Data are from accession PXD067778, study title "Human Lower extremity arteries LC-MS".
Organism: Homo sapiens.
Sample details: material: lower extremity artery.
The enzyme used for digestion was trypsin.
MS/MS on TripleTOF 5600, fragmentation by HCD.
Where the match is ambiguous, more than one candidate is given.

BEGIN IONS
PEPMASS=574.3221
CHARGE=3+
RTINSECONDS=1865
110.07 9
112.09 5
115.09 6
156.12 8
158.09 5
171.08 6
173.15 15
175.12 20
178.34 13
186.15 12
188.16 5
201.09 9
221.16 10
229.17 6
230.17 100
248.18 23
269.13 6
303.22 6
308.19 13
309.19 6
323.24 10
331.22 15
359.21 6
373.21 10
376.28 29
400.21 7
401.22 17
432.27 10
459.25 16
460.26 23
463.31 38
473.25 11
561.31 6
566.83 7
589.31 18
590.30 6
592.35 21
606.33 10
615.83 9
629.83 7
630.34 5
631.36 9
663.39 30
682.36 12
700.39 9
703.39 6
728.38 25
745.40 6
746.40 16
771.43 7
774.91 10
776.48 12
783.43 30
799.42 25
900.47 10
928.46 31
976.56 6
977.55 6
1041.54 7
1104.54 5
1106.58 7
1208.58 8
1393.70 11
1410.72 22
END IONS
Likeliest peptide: [TMT6plex]-TEERAELAESK[TMT6plex]
Certainty: secure
Could also be: none close
Modified residues: a TMT 6/10/11-plex tag on the N-terminus and a TMT 6/10/11-plex tag on K11; Molecular formula: C67[13C]8H127N17[15N]2O26; Mass error: +2.1 ppm; Intensity explained: 54%; Protein match: Tropomyosin alpha-3 chain (TPM3, P06753); Location: 180-190; Order not fixed by the main ion series: A5-E6
Matched peaks: 376.28 = y1 +K[TMT6plex], 463.31 = y2 +S, 592.35 = y3 +E, 663.39 = y4 +A, 776.48 = y5 +L, 976.56 = y7 +AE, 566.83 = y8++ +R, 631.36 = y9++ +E, 331.22 = b1 +[TMT6plex]-T, 460.26 = b2 +E, 589.31 = b3 +E, 373.21 = b4++ +R, 473.25 = b6++ +AE, 629.83 = b9++ +LAE, 728.38 = b4-NH3, 799.42 = b5-NH3, 400.21 = b5-NH3++, 928.46 = b6-NH3, 1041.54 = b7-NH3, 303.22 = a1, 432.27 = a2, 561.31 = a3, 201.09 = internal AE, 112.09 = Imm-R-NH3, 230.17 = intact tag